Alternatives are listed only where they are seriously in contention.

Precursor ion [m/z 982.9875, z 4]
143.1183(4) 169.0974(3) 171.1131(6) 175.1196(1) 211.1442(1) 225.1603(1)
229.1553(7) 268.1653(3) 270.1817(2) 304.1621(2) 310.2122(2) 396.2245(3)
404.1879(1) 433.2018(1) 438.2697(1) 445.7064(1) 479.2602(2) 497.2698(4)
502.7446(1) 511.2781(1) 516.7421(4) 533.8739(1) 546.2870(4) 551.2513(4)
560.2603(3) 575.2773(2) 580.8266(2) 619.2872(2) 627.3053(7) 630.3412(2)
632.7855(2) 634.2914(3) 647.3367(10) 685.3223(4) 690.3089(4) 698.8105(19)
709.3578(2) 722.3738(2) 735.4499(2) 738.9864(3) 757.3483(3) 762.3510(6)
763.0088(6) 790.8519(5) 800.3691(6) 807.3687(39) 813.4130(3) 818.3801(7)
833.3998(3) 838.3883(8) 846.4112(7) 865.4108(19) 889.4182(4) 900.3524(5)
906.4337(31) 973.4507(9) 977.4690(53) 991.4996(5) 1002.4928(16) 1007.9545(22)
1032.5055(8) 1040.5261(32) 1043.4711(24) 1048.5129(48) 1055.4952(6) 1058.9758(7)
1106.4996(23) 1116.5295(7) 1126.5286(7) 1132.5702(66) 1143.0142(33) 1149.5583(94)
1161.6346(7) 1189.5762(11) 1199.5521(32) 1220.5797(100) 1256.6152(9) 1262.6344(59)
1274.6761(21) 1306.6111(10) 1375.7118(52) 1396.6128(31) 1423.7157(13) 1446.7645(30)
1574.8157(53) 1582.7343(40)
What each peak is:
* 175.1196 = y1
* 304.1621 = y2
* 433.2018 = y3
* 546.2870 = y4
* 647.3367 = y5
* 807.3687 = y6
* 404.1879 = y6++
* 906.4337 = y7
* 977.4690 = y8
* 1048.5129 = y9
* 1149.5583 = y10
* 575.2773 = y10++
* 1262.6344 = y11
* 1375.7118 = y12
* 1446.7645 = y13
* 1574.8157 = y14
* 1040.5261 = y19++
* 1132.5702 = y21++
* 1189.5762 = y22++
* 1220.5797 = y34+++
* 171.1131 = b2
* 270.1817 = b3
* 438.2697 = b5
* 833.3998 = b16++
* 889.4182 = y7-NH3
* 143.1183 = a2
* 169.0974 = int PA
* 268.1653 = int VPA
* 396.2245 = int PAVQ
* 497.2698 = int PAVQT
* 619.2872 = int PSPEAH
* 634.2914 = int PEAHAQ
Candidates:
1) AVVPAVQTPDHGESYNPSPEAHAQALLTAAVC[+57.0215]TLEER (high, 99%)
PTMs: carbamidomethylation on C32 | Theoretical neutral mass: 3927.9061 Da | Mass error: +3.8 ppm | Intensity explained: 60% | Bond coverage: 20 of 36 | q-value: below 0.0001 | Source protein: Ribosome biogenesis protein NOP53 (BN1205_049460, B9QNX5) | Residues: 274-310 | Species: Toxoplasma gondii | Neutral mass: 3927.921 Da

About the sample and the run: Organisms in this study: Homo sapiens and Toxoplasma gondii RH. Experimental condition: strain: RH AP2XII-1 mAID / AP2XI-2 mAID; material: infected human foreskin fibroblast cells; genotype: AP2XII-1 and AP2XI-2 conditional double knockdown (auxin-inducible degron); treatment: indole-3-acetic acid (AP2 depletion); time: 48 h; medium: DMEM with 10% fetal bovine serum. The protease used was trypsin. MS instrument: Q Exactive HF.